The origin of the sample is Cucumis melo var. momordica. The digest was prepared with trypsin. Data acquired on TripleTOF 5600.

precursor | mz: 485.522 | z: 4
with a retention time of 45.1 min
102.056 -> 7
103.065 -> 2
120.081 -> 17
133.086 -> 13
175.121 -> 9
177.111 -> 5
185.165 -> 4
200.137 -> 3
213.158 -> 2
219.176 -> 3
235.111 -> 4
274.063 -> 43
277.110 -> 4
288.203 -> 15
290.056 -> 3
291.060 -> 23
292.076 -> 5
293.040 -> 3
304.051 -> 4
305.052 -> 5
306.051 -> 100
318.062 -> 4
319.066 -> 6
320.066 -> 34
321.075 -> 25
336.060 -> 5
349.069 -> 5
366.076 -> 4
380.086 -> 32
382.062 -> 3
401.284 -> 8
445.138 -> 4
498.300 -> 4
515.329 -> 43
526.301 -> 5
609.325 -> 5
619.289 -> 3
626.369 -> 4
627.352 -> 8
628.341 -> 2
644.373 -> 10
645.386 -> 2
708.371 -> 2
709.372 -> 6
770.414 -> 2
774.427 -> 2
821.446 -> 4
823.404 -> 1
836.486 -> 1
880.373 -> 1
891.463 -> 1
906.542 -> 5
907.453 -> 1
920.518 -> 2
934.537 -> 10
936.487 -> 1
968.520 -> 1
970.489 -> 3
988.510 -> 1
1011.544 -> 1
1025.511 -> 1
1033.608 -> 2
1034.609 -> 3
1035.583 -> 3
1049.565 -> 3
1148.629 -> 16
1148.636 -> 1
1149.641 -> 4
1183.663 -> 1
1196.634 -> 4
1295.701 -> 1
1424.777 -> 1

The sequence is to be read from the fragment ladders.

The precursor, m/z 485.522 with charge state 4+, has neutral mass 1938.059 Da.

y ions, from the C-terminus, starting at water plus a proton (19.018):
y1 175.121: +156.103 = R
y2 288.203: +113.082 = L/I
y3 401.284: +113.081 = L/I
y4 515.329: +114.045 = N
y5 644.373: +129.044 = E
The whole peptide (MH+) lies 1294.69 above the last y ion, matching an unresolved gap

Series: b; read from: N-terminus; start: a proton (1.007):
b ion 708.371: +707.364 = an unresolved gap
b ion 821.446: +113.075 = L/I
b ion 934.537: +113.091 = L/I
b ion 1033.608: +99.071 = V
b ion 1148.629: +115.021 = D
b ion 1295.701: +147.072 = F

These steps get as far as [gap 707.364]LLVDFENLLR, leaving the gaps open. Leu and Ile weigh the same, so both are written L.

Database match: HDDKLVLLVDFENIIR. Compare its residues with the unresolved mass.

HDDKLV weighs 707.360, for the gap of 707.364.
Peptide mass: 1938.057 Da (calculated).

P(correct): 0.99
Peak assignments:
175.121	y1
288.203	y2
401.284	y3
515.329	y4
644.373	y5
708.371	b6
821.446	b7
934.537	b8
1033.608	b9
1148.629	b10
1295.701	b11
498.300	y4-NH3
626.369	y5-H2O
627.352	y5-NH3
774.427	y6-NH3
988.510	y8-NH3
906.542	a8
102.056	imm. E
120.081	imm. F
1149.641	b10 iso1